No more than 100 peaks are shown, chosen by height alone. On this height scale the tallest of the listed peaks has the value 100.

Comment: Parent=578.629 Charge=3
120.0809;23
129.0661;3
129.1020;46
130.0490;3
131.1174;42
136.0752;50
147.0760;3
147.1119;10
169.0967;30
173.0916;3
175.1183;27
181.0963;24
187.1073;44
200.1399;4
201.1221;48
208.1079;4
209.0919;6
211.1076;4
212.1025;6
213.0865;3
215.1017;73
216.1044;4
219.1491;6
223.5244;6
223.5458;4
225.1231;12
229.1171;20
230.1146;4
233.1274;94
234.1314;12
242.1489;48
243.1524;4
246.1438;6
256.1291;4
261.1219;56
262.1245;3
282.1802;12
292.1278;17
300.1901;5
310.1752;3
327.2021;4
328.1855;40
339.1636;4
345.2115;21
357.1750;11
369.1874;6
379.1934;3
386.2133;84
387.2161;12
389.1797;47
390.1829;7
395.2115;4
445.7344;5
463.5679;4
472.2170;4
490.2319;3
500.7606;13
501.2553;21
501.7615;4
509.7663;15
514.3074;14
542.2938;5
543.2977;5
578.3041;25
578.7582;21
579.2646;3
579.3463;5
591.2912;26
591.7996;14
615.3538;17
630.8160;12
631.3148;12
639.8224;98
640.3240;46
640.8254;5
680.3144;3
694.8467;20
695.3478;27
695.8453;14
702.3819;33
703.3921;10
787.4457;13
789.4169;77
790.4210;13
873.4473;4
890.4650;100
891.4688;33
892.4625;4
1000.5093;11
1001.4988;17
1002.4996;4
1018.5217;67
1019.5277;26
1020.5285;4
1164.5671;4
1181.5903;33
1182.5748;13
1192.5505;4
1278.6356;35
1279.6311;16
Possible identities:
1) VDLQPYQTSSTKPNR	almost certain, 99%
Modified residues: none
Molecular formula: C74H120N22O26
Explained intensity: 78%
Bonds covered: 12 of 14
From protein: Angiogenic factor with G patch and FHA domains 1 (Aggf1, Q7TN31)
Species: Mus musculus
Precursor neutral mass: 1732.865 Da
Order not shown by the fragments: V1-D2, P13-N14
Peaks accounted for:
imm. Y 136.08
y1 175.12
a2 187.11
DL-CO internal 201.12
PN internal 212.10
b2 215.10
b2 isotope 216.10
DL internal 229.12
QT internal 230.11
PY-CO internal 233.13
PY-CO internal isotope 234.13
LQ internal 242.15
LQ internal isotope 243.15
PY internal 261.12
PY internal isotope 262.12
YQ internal 292.13
a3 300.19
b3-H2O 310.18
TKP internal 327.20
b3 328.19
DLQ internal 357.18
y3-NH3 369.19
y3 386.21
y3 isotope 387.22
QPY internal 389.18
QPY internal isotope 390.18
y7++ 395.21
y8++ 445.73
y9-H2O++ 500.76
y9-NH3++ 501.26
y9-NH3++ isotope 501.76
y9++ 509.77
y4 514.31
y10++ 591.29
y5 615.35
y11-H2O++ 630.82
y11-NH3++ 631.31
y11++ 639.82
y11++ isotope 640.32
y11++ 2nd isotope 640.83
y12-H2O++ 694.85
y12-H2O++ isotope 695.35
y12-H2O++ 2nd isotope 695.85
y6 702.38
y7 789.42
y7 isotope 790.42
y8 890.47
y8 isotope 891.47
y9-H2O 1000.51
y9-NH3 1001.50
y9-NH3 isotope 1002.50
y9 1018.52
y9 isotope 1019.53
y9 2nd isotope 1020.53
y10-NH3 1164.57
y10 1181.59
y11 1278.64
y11 isotope 1279.63

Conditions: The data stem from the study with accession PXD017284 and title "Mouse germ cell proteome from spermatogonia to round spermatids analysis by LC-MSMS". The sample comes from Mus musculus. Sample details: material: male germ cells; fraction: fraction 3. Proteins were proteolysed with trypsin. Run on Q Exactive HF, fragmented with HCD.